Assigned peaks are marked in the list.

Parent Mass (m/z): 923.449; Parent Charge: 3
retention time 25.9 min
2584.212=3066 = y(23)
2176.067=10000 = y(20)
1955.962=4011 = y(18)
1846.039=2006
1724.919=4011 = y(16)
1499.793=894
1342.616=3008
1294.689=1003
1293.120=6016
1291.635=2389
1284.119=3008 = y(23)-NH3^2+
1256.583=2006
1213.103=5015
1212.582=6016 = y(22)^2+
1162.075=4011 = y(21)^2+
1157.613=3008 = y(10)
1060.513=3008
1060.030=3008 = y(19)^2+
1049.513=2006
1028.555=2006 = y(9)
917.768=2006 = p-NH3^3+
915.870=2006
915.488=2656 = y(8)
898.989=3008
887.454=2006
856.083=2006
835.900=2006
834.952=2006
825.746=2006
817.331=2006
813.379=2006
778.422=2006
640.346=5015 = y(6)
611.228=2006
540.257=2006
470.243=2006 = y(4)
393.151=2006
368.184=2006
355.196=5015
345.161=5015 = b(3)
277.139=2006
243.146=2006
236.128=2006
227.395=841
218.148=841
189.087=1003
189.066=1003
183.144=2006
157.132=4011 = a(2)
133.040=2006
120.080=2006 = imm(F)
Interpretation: AIC(+57.02)TFGYC(+57.02)AGPGEKVELFQGITHGR (almost certain)
Elemental formula: C122H186N34O36S2
Theoretical neutral mass: 2767.3210 Da
Bond coverage: 12 of 24

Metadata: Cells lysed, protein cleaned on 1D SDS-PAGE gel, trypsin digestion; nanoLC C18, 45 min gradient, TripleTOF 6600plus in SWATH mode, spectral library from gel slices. Conditions of this sample: organism: Schwanniomyces etchellsii; strain: CECT 11406; material: yeast cells. For digestion, trypsin was used. Source instrument: TripleTOF 6600+.